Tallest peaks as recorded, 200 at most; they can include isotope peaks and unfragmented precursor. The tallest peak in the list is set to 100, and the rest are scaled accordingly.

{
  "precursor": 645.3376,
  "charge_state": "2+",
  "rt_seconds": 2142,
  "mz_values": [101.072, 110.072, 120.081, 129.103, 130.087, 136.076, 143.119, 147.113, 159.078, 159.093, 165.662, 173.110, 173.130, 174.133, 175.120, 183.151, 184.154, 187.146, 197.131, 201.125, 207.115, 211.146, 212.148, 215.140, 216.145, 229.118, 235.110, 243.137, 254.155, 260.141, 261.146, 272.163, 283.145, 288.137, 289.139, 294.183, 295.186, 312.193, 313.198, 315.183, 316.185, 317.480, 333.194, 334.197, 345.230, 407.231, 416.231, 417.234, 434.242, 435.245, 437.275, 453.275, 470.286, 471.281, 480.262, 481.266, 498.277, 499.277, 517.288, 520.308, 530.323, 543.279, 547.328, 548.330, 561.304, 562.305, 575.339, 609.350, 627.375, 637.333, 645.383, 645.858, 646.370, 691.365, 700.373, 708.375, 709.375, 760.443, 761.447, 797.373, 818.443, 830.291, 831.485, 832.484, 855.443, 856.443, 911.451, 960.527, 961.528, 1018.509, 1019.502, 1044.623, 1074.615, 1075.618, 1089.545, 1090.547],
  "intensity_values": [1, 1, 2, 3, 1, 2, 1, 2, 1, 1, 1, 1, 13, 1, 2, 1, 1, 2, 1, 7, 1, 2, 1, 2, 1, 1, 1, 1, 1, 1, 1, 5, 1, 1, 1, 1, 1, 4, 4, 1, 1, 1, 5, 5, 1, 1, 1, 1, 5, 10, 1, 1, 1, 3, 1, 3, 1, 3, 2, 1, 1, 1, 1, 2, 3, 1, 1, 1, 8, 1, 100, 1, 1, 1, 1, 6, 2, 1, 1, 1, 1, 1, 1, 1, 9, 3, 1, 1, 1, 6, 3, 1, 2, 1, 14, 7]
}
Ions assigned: {"175.120": "y1+ +R", "345.230": "y3+ +VA", "561.304": "y5+ +SE", "708.375": "y6+ +F", "855.443": "y7+ +F", "1018.509": "y8+ +Y", "1089.545": "y9+ +A", "201.125": "b2+ +TV", "272.163": "b3+ +A", "254.155": "b3-H2O+", "173.130": "a2+", "207.115": "internal AY-CO", "229.118": "internal EV", "235.110": "internal AY", "120.081": "imm(F)", "136.076": "imm(Y)", "174.133": "a2+ M+1", "562.305": "y5+ M+1", "709.375": "y6+ M+1", "856.443": "y7+ M+1", "1090.547": "y9+ M+1"}
Peptide: TVAYFFSEVAR
Assignment confidence: very high, 99%
Modified residues: none; Chemical formula: C61H88N14O17; Error: +12.0 ppm; Intensity explained: 29%; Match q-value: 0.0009; From protein: Phosphodiesterase (C3Y92_18150, A0A4P6HP55)

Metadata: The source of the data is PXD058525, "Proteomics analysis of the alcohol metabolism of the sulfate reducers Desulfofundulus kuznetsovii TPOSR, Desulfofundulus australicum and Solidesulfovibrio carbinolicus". Sample conditions: material: cells; genotype: wild type; treatment: electron donor: methanol; dose: 20 mM; medium: sulfate basal medium with cobalt and vitamin B12; time: mid-exponential phase. Digestion: trypsin. Fragmentation by HCD; spectra measured on Orbitrap Exploris 480.